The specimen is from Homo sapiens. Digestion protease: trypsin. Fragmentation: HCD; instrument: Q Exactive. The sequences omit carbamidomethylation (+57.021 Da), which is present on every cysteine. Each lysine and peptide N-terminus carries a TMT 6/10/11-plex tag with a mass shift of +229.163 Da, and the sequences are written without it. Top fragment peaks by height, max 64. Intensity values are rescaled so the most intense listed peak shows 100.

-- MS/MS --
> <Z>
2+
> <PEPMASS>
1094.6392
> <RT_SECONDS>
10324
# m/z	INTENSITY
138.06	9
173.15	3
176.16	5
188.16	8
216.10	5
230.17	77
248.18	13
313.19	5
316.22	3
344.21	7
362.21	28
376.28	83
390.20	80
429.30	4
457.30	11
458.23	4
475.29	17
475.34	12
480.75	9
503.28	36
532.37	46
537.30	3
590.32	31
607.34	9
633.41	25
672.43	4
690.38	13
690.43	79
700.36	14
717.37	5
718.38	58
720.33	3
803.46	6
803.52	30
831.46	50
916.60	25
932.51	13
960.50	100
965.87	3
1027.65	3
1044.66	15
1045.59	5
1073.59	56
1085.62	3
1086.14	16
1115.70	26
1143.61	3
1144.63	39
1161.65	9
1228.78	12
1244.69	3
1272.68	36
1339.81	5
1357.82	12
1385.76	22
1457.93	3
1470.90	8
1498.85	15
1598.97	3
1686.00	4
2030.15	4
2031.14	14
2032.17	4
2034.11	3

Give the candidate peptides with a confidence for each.
CISQLELAQLIGTGVK (0.99)

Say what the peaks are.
{"216.10": "internal SQ", "230.17": "intact tag", "313.19": "internal LAQ", "362.21": "a1", "376.28": "y1", "390.20": "b1", "458.23": "internal SQLE", "475.29": "a2", "475.34": "y2", "503.28": "b2", "532.37": "y3", "590.32": "b3", "633.41": "y4", "672.43": "y5-H2O", "690.38": "a4", "690.43": "y5", "700.36": "b4-H2O", "718.38": "b4", "803.46": "a5", "803.52": "y6", "831.46": "b5", "916.60": "y7", "932.51": "a6", "960.50": "b6", "1044.66": "y8", "1045.59": "a7", "1073.59": "b7", "1086.14": "prec-NH3^2", "1115.70": "y9", "1144.63": "b8", "1228.78": "y10", "1244.69": "a9", "1272.68": "b9", "1339.81": "y11-H2O", "1357.82": "y11", "1385.76": "b10", "1470.90": "y12", "1498.85": "b11", "1598.97": "y13", "1686.00": "y14"}

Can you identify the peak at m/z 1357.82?
Ion: y11. m/z: 1357.82. Corresponds to the last 11 residues (ELAQLIGTGVK), charge 1+.